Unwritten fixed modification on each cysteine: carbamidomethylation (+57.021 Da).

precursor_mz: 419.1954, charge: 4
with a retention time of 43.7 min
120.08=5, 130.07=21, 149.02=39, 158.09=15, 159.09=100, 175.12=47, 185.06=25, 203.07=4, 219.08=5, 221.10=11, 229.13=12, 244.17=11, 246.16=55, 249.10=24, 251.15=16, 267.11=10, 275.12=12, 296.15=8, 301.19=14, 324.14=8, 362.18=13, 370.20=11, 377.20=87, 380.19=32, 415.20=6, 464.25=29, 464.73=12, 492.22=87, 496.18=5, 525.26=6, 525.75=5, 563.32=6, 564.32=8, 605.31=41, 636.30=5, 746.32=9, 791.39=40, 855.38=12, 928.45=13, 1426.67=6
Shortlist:
  DDQHLHHWLDMAR - near certain, 99%
Molecular formula: C72H104N24O21S
Explained intensity: 67%
Backbone bonds with an ion: 8 of 12
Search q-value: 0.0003
Fragment annotation: 158.09 (y_1-NH3), 159.09 (immonium W), 175.12 (y_1), 203.07 (a_2), 229.13 (y_2-NH3), 246.16 (y_2), 251.15 (int(HL)), 275.12 (int(HH)), 296.15 (int(HW-CO)), 324.14 (int(HW)), 377.20 (y_3), 415.20 (int(WLD)), 464.73 (y_7++), 492.22 (y_4), 496.18 (b_4), 605.31 (y_5), 746.32 (b_6), 791.39 (y_6), 928.45 (y_7), 1426.67 (y_11-NH3)

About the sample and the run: Peptides were produced with trypsin as the protease.